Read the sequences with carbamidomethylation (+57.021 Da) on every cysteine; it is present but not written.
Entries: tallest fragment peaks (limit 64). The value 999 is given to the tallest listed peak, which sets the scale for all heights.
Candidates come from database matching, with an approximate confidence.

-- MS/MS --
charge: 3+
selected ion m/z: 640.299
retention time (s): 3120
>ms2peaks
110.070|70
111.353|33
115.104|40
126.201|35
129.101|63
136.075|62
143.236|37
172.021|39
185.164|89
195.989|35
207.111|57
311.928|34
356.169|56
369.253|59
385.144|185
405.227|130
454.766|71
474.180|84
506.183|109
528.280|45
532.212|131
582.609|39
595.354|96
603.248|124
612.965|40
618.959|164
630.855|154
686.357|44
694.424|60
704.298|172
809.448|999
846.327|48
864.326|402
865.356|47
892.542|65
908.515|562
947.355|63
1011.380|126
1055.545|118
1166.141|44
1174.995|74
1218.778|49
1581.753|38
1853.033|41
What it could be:
1. LVRPEVDVM(+15.99)CTAFHDN, 99%
Mods: oxidation on M9
Molecular formula: C81H127N23O27S2
Calculated mass: 1917.8713 Da
Share of listed intensity explained: 71%
Bonds covered: 9 of 15
Source protein: Albumin (ALB, P02768)
Taxon: Homo sapiens
Precursor neutral mass: 1917.875 Da
Residues whose order the peaks leave open: L1-E5, H14-N16
Peak identities: 110.070 is immonium H, 185.164 is a2, 356.169 is internal AFH, 385.144 is y3, 405.227 is b7++, 454.766 is b8++, 506.183 is y8++, 528.280 is b9++, 532.212 is y4, 595.354 is b5, 603.248 is y5, 618.959 is p-CH4SO+++, 694.424 is b6, 704.298 is y6, 809.448 is b7, 864.326 is y7, 908.515 is b8, 1055.545 is b9

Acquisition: The biological source of the sample is Homo sapiens. Peptides were fragmented with HCD.